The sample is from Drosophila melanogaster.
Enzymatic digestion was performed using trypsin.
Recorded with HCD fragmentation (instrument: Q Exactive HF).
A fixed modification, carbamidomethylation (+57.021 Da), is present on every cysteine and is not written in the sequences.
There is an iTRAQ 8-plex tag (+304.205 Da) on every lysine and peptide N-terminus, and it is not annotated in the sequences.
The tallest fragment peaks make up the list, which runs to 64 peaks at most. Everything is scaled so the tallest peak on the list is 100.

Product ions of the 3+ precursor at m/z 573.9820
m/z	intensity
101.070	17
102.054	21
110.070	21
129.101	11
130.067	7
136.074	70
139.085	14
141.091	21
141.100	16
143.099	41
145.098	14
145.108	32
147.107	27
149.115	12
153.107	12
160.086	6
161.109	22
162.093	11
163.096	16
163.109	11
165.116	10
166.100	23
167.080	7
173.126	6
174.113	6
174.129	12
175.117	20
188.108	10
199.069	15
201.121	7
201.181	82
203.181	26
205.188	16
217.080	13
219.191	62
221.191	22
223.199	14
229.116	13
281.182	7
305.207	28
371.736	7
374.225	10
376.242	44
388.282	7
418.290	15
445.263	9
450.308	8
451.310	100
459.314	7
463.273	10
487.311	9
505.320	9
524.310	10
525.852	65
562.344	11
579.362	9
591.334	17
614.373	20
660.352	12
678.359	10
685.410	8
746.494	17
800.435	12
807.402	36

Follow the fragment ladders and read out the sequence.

Precursor: m/z 573.9820; charge: 3+; neutral mass: 1718.924 Da.

y series | from C-terminus | start H2O + H+ (19.018):
y1 451.310: +432.292 = K(+304.21)
y2 614.373: +163.063 = Y
y3 685.410: +71.037 = A
y4 800.435: +115.025 = D
MH+ exceeds the last y ion by 919.50, corresponding to a gap that this step does not resolve

With a proton (1.007) as the starting point, the b ladder from the N-terminus reads:
b1 376.242: +375.235 = A with the terminal +304.21
b2 463.273: +87.031 = S
b3 591.334: +128.061 = Q
b4 678.359: +87.025 = S
b5 807.402: +129.043 = E

The complement of y 800.435 lies 113.10 from b 807.402: L/I

Result: ASQSEIDAYK, 1718.930 Da (calculated). Telling L from I takes more than these masses.

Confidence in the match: very strong
Peak annotations: 101.070 is imm Q; 102.054 is imm E; 136.074 is imm Y; 305.207 is tag ion; 376.242 is b_1; 445.263 is b_2-H2O; 451.310 is y_1; 463.273 is b_2; 591.334 is b_3; 614.373 is y_2; 660.352 is b_4-H2O; 678.359 is b_4; 685.410 is y_3; 800.435 is y_4; 807.402 is b_5